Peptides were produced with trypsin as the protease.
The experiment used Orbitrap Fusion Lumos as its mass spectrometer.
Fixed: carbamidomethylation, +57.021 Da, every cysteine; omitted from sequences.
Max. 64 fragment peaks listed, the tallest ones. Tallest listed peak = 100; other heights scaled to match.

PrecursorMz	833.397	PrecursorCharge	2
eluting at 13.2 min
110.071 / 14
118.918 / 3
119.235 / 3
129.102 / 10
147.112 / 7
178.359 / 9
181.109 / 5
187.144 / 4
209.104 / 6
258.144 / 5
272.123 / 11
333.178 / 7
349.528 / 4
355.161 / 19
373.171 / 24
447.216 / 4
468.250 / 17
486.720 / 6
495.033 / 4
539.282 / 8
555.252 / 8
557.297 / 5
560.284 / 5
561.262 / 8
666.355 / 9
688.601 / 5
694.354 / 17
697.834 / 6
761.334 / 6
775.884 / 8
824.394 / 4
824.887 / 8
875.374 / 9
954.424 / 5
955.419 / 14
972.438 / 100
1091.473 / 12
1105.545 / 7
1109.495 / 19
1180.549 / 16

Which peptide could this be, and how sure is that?
DGVTIAHPNAENNGEK, 99%

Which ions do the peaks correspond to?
{"imm. H": 110.07, "y1-H2O": 129.10, "y1": 147.11, "internal AH-CO": 181.11, "internal AH": 209.10, "y2-H2O": 258.14, "b3": 272.12, "y3": 333.18, "b4-H2O": 355.16, "b4": 373.17, "y4": 447.22, "b5-H2O": 468.25, "y9²⁺": 486.72, "b6-H2O": 539.28, "y10²⁺": 555.25, "b6": 557.30, "y5": 561.26, "a7": 666.36, "b7": 694.35, "y13²⁺": 697.83, "y7": 761.33, "y15²⁺": 775.88, "precursor-H2O²⁺": 824.39, "precursor-NH3²⁺": 824.89, "y8": 875.37, "y9-H2O": 954.42, "y9-NH3": 955.42, "y9": 972.44, "y10-H2O": 1091.47, "b11": 1105.55, "y10": 1109.50, "y11": 1180.55}

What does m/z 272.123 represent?
m/z: 272.123 | Ion: b3 | Description: the first 3 residues (DGV), charge 1+

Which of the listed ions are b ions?
b3, b4, b6, b7 and b11.

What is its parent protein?
Methyl-accepting chemotaxis protein (VC_2161, Q9KQ43), residues 199 to 214.

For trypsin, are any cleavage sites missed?
Missed sites: 0.